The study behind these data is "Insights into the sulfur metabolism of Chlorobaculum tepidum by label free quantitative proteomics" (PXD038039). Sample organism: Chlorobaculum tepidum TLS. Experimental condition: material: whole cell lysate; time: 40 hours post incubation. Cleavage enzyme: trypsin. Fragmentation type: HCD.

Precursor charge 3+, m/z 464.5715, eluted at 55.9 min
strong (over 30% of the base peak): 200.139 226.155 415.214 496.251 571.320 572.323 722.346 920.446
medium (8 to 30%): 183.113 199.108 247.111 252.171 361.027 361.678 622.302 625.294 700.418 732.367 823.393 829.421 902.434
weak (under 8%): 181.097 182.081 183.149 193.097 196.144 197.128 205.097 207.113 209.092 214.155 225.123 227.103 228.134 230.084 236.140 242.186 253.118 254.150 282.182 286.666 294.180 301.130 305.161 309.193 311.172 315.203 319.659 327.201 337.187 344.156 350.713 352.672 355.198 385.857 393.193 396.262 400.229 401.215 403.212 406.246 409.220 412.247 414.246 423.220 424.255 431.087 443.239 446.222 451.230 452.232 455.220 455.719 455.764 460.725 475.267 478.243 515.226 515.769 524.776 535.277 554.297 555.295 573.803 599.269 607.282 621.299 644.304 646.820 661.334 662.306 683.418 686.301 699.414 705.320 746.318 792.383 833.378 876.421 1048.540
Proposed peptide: VM(ox)PKPTPESSFR
Match confidence: 99%
Mods: oxidation on M2
Chemical formula: C61H98N16O19S
Intensity explained: 37%
Cleavages seen: 9 of 11
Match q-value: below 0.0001
From protein: DUF4412 domain-containing protein (CT1489, Q8KCD3)
Protein positions: 210-221
Taxon: Chlorobaculum tepidum
Precursor neutral mass: 1390.693 Da
Matched peaks:
b2-CH4SO: 183.113
b2: 247.111
y2-NH3: 305.161
internal-KPT-H2O: 309.193
internal-KPT: 327.201
y6-H2O++: 352.672
y6++: 361.678
y3: 409.220
internal-PKPT: 424.255
precursor-CH4SO+++: 443.239
y8++: 460.725
y4-H2O: 478.243
y4: 496.251
y9-H2O++: 515.769
y9++: 524.776
internal-PTPESS: 599.269
y5-H2O: 607.282
y5: 625.294
y11++: 646.820
y6-NH3: 705.320
y6: 722.346
y7: 823.393
y8-H2O: 902.434
y8: 920.446
y9: 1048.540